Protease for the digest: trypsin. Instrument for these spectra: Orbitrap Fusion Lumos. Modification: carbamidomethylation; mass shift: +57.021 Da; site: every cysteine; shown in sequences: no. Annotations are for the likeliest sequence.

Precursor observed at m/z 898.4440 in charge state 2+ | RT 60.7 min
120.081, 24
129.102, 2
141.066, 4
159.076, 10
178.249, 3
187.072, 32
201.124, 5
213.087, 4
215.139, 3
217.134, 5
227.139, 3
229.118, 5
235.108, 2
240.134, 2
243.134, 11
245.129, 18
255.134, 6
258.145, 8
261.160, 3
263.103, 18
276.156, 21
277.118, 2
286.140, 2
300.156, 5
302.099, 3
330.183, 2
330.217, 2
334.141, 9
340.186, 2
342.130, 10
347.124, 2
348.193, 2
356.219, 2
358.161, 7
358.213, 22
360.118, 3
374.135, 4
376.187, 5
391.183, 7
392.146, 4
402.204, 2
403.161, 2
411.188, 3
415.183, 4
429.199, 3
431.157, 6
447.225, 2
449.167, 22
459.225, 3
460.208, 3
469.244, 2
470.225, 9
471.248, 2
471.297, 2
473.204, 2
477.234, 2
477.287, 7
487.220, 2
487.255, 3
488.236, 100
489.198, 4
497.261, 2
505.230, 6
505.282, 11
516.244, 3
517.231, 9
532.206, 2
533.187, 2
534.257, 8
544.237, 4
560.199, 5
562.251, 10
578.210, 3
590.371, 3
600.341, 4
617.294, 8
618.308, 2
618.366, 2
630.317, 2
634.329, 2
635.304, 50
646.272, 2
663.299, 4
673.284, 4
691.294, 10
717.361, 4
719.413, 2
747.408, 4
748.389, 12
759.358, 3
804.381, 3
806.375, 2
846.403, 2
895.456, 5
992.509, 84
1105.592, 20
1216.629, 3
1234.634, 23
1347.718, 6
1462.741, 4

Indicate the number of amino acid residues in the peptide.
The peptide is 15 residues long.

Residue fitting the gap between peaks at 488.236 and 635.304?
Gap of 147.068 observed, consistent with residue mass 147.068 for phenylalanine (F).

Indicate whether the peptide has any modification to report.
The answer is no.

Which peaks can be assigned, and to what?
imm. F (120.081); y1-H2O (129.102); a2 (159.076); b2 (187.072); int(DI-CO) (201.124); int(PD) (213.087); int(IE-CO) (215.139); int(PF-CO) (217.134); int(DI) (229.118); int(FD-CO) (235.108); int(IE) (243.134); int(PF) (245.129); y2-H2O (258.145); int(FI) (261.160); int(FD) (263.103); y2 (276.156); int(EF) (277.118); b3 (334.141); int(ELP) (340.186); int(PDE) (342.130); int(IEL) (356.219); int(DIE) (358.161); int(LPF) (358.213); int(EFD-H2O) (374.135); int(FDI) (376.187); y3 (391.183); int(EFD) (392.146); b4-H2O (431.157); b4 (449.167); y4-H2O (470.225); int(DIEL) (471.248); int(LPFI) (471.297); int(ELPF) (487.255); y4 (488.236); int(FPDE) (489.198); int(EFDI) (505.230); int(PFIF) (505.282); a5 (534.257); b5-H2O (544.237); b5 (562.251); y5-H2O (617.294); y5 (635.304); a6 (663.299); b6-H2O (673.284); b6 (691.294); int(PFIFPD) (717.361); y6 (748.389); b7 (804.381); y7 (895.456); y8 (992.509); y9 (1105.592); y10-H2O (1216.629); y10 (1234.634); y11 (1347.718); y12 (1462.741)

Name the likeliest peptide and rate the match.
GEFDIELPFIFPDEK (prob. 99%)

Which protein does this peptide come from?
Alpha-2-macroglobulin (CLI71_08720, A0A2A6EEH8), residues 660 to 674 (shared; other genes: 12).

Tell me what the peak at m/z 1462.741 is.
m/z 1462.741 corresponds to y12, i.e. the last 12 residues (DIELPFIFPDEK), charge 1+.